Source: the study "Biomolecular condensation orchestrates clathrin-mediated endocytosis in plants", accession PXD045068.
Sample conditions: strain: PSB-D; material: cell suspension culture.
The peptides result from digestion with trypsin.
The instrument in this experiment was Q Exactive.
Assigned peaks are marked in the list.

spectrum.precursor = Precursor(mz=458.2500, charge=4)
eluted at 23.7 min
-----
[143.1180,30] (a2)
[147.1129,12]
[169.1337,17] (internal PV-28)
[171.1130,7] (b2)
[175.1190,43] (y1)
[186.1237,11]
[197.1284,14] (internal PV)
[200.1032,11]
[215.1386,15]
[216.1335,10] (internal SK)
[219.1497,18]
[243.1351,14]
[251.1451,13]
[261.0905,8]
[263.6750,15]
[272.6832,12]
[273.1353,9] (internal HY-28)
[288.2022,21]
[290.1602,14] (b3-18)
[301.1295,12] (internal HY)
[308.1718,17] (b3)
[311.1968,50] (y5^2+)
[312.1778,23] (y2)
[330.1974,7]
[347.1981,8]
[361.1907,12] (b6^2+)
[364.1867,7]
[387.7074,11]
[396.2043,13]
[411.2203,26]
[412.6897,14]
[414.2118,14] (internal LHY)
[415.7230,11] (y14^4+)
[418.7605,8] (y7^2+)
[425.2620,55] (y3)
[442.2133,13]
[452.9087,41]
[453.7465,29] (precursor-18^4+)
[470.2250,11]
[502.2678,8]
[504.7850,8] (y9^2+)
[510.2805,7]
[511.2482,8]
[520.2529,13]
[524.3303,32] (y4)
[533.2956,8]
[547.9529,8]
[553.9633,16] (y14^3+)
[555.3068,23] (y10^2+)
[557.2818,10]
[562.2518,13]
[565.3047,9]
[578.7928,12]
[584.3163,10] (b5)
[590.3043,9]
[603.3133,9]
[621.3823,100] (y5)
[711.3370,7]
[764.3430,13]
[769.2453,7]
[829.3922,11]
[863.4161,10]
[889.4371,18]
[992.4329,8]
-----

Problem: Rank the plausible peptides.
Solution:
#1 GLHYLHTGDSKPVIHR 99%